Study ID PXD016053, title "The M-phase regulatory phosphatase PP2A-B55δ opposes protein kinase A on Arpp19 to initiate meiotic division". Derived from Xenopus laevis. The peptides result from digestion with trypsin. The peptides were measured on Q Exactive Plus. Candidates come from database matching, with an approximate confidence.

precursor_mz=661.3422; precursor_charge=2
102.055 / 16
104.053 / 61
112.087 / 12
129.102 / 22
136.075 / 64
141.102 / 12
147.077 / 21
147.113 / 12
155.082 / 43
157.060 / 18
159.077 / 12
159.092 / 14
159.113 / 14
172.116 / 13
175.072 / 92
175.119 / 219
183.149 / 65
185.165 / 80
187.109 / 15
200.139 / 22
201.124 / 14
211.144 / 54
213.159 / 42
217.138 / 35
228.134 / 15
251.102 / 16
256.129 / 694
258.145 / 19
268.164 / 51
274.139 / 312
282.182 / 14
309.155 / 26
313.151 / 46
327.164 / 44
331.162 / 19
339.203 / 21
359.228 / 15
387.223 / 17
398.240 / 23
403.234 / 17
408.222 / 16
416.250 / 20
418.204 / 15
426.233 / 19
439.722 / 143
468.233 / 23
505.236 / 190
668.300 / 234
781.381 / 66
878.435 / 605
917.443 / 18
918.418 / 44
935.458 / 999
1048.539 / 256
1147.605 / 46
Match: SSVLGPLYSQDR 0.99
Mods: none
Theoretical neutral mass: 1320.6674 Da
Explained intensity: 89%
Neutral mass: 1320.670 Da
Stretches of unproven order: Q10-D11
Peak annotations: y1 at 175.12; y3 at 418.20; y4 at 505.24; y5 at 668.30; y6 at 781.38; y7 at 878.44; y7^2+ at 439.72; y8 at 935.46; y8^2+ at 468.23; y9 at 1048.54; y10 at 1147.61; b2 at 175.07; b3 at 274.14; b4 at 387.22; y8-H2O at 917.44; b2-H2O at 157.06; b3-H2O at 256.13; b5-H2O at 426.23; a2 at 147.08; a4 at 359.23; int. GP at 155.08; int. SV-CO at 159.11; int. PL-CO at 183.15; int. VL-CO at 185.17; int. SV at 187.11; int. PL at 211.14; int. VL at 213.16; int. YS at 251.10; int. LGP at 268.16; imm(R-NH3) at 112.09; imm(Y) at 136.08